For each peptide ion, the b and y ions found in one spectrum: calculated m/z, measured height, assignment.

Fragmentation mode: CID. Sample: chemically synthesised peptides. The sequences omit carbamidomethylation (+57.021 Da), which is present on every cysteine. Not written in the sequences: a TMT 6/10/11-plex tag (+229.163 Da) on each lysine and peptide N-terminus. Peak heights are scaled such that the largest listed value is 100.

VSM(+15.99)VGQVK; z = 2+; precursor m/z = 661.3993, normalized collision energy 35
993.560 <67%> <y7>;
946.523 <33%> <b7>;
759.493 <33%> <y5>;
563.306 <33%> <b3>;
475.344 <33%> <y2>;
416.271 <33%> <b2>;
376.276 <100%> <y1>;
329.239 <67%> <b1>

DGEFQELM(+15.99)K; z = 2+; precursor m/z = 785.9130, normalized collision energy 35
1226.629 <92%> <y8>;
1195.550 <13%> <b8>;
1169.607 <2%> <y7>;
1048.515 <24%> <b7>;
1040.565 <32%> <y6>;
935.431 <52%> <b6>;
893.496 <12%> <y5>;
806.388 <16%> <b5>;
765.438 <14%> <y4>;
678.330 <22%> <b4>;
636.395 <27%> <y3>;
531.261 <47%> <b3>;
523.311 <10%> <y2>;
520.786 <1%> <y6++>;
402.219 <5%> <b2>;
376.276 <26%> <y1>;
345.197 <100%> <b1>

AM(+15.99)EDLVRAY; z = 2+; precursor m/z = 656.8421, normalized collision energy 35
1012.477 <4%> <y8>;
904.465 <12%> <b6>;
865.441 <3%> <y7>;
805.396 <11%> <b5>;
736.399 <13%> <y6>;
692.312 <55%> <b4>;
621.372 <100%> <y5>;
577.285 <10%> <b3>;
566.305 <31%> <b8++>;
530.787 <46%> <b7++>;
508.288 <6%> <y4>;
506.742 <4%> <y8++>;
448.243 <2%> <b2>;
433.224 <3%> <y7++>;
409.219 <4%> <y3>;
301.207 <7%> <b1>;
253.118 <2%> <y2>